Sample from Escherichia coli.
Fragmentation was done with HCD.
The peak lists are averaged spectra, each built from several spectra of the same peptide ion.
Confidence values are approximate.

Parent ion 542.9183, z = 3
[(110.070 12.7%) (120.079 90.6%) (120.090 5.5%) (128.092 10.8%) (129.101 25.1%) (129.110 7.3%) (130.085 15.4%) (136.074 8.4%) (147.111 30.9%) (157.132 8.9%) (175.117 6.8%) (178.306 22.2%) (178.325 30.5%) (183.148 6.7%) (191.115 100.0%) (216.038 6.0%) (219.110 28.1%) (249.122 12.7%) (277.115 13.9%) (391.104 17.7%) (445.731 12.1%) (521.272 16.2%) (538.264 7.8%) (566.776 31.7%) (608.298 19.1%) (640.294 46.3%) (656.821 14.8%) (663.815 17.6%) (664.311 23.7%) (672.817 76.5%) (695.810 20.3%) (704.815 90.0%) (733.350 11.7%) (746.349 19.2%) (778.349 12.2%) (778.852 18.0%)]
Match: AFEM[Oxidation]GWRPDMSGVK
Probability: 99%
Elemental formula: C71H107N19O21S2
Cleavages seen: 8 of 13
Protein match: Glutamate synthase [NADPH] small chain (gltD, P09832)
Location: 130-143
Species: Escherichia coli
Explained peaks:
- imm(F), 120.079
- y1-18, 129.101
- imm(R), 129.110
- y1-17, 130.085
- y1, 147.111
- a2, 191.115
- b2, 219.110
- internal FE-28, 249.122
- internal FE, 277.115
- y5, 521.272
- y9^2+, 538.264
- y10^2+, 566.776
- y11-64^2+, 608.298
- y11^2+, 640.294
- y12-64^2+, 672.817
- y12-18^2+, 695.810
- y12^2+, 704.815
- y7, 733.350
- y13-64^2+, 746.349
- y13^2+, 778.349
- y13^2+ iso1, 778.852